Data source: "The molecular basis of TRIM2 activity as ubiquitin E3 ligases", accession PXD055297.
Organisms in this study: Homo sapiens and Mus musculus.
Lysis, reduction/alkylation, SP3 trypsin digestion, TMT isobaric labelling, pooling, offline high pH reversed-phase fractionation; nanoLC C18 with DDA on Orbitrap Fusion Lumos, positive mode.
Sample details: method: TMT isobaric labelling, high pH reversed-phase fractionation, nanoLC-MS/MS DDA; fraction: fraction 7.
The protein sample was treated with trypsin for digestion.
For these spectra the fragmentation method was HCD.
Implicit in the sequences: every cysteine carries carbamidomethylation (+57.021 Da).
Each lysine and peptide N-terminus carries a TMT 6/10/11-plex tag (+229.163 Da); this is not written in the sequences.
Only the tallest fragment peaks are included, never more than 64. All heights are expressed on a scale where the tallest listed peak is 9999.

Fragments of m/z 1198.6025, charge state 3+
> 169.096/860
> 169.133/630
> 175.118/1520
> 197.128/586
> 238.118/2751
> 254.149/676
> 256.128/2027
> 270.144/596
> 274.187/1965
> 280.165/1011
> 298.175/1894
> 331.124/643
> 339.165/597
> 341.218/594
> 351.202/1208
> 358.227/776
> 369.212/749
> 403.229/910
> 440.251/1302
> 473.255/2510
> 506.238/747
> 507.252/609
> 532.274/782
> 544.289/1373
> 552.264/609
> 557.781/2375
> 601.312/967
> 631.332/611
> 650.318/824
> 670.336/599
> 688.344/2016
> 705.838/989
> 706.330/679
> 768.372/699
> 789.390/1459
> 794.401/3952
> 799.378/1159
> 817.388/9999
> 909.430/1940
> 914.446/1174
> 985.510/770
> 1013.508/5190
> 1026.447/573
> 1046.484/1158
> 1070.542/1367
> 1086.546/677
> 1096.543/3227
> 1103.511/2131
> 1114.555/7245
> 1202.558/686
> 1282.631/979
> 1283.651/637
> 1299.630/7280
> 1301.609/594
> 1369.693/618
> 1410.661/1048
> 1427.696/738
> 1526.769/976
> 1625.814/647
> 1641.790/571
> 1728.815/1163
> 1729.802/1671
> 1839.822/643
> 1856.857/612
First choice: QDAGSEPVTPASLAALQSDVQPVGHDYVEEVR [confident]
Chemical formula: C152[13C]4H246N41[15N]O55 | Calculated mass: 3592.7848 Da | Explained intensity: 85% | Organism: Mus musculus | Precursor neutral mass: 3592.786 Da | Order not shown by the fragments: P10-A11, S12-L16, P22-V23
Interpreted peaks:
| m/z | ion |
|---|---|
| 169.096 | int(PA) |
| 169.133 | int(PV-CO) |
| 175.118 | y1 |
| 197.128 | int(PV) |
| 238.118 | int(PAS-H2O) |
| 254.149 | int(PVG) |
| 256.128 | int(PAS) |
| 270.144 | int(TPA) |
| 274.187 | y2 |
| 280.165 | int(PVT-H2O) |
| 298.175 | int(PVT) |
| 331.124 | int(QSD) |
| 358.227 | b1 |
| 369.212 | int(VTPA) |
| 403.229 | y3 |
| 440.251 | int(PASLA) |
| 473.255 | b2 |
| 506.238 | int(PVGHD) |
| 532.274 | y4 |
| 544.289 | b3 |
| 552.264 | y9^2 |
| 601.312 | b4 |
| 631.332 | y5 |
| 650.318 | y11^2 |
| 670.336 | b5-H2O |
| 688.344 | b5 |
| 705.838 | y12-NH3^2 |
| 789.390 | a6 |
| 794.401 | y6 |
| 799.378 | b6-H2O |
| 817.388 | b6 |
| 909.430 | y7 |
| 914.446 | b7 |
| 985.510 | a8 |
| 1013.508 | b8 |
| 1046.484 | y8 |
| 1096.543 | b9-H2O |
| 1103.511 | y9 |
| 1114.555 | b9 |
| 1282.631 | b11 |
| 1299.630 | y11 |
| 1410.661 | y12-NH3 |
| 1427.696 | y12 |
| 1526.769 | y13 |
| 1641.790 | y14 |
| 1728.815 | y15 |
| 1856.857 | y16 |